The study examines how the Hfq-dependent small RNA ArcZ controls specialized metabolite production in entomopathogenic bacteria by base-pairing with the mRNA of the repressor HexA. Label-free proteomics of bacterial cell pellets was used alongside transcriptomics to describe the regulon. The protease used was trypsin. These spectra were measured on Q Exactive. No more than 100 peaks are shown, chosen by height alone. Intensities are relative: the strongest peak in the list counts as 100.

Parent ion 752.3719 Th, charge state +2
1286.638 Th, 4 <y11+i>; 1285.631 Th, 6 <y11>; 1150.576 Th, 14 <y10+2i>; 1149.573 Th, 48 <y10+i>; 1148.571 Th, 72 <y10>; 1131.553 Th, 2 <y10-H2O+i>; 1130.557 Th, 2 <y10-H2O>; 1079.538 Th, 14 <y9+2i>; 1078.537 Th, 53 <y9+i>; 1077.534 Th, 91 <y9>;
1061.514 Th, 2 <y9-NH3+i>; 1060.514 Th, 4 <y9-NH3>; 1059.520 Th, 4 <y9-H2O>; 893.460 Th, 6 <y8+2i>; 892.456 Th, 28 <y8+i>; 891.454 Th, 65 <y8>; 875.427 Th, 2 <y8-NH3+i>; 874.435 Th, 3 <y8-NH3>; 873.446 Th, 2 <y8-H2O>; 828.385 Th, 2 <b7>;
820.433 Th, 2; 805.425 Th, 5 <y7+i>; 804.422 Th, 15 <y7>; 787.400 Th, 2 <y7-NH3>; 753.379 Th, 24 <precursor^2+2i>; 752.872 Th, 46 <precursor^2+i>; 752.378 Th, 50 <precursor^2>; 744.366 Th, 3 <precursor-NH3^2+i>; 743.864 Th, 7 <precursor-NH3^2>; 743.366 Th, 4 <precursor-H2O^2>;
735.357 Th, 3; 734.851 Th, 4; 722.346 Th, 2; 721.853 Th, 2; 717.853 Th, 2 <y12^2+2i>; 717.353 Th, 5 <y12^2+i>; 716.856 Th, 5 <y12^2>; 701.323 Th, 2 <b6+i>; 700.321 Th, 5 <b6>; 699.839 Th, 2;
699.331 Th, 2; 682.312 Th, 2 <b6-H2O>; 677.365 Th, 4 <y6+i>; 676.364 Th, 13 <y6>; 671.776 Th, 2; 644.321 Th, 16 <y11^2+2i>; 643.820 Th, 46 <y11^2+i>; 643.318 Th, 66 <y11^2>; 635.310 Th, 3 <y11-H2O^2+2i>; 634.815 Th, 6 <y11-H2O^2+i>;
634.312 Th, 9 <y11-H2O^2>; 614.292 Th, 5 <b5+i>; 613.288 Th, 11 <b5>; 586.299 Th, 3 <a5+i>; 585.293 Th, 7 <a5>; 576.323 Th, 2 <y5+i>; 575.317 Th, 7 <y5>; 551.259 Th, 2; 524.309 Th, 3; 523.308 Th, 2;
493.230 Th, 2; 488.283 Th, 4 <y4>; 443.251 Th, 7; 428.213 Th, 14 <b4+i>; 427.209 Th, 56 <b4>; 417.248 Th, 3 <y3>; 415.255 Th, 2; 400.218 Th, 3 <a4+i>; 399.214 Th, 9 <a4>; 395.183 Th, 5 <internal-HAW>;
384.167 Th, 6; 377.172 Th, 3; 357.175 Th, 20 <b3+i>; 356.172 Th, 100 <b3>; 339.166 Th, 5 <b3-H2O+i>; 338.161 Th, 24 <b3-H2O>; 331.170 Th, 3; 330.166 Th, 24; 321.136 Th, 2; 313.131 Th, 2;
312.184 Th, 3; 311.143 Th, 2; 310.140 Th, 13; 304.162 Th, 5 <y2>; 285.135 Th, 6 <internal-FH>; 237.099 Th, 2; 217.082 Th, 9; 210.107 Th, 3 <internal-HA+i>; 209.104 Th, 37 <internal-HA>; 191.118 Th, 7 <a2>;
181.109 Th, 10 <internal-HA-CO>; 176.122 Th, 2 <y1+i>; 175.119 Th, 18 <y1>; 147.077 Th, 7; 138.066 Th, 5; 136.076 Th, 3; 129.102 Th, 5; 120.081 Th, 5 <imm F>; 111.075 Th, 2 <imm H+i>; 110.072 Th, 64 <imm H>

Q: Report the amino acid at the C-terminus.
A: Arginine [R].

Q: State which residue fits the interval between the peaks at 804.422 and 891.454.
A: The separation is 87.032, consistent with serine (S) at residue mass 87.032.

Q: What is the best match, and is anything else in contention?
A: AFHAWSQTSAIER
Reliability: very high, 99%

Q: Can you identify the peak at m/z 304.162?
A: That's y2 at m/z 304.162, in other words the last 2 residues (ER), charge 1+.

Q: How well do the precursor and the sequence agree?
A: We calculate m/z 752.3706, so the error is +1.7 ppm.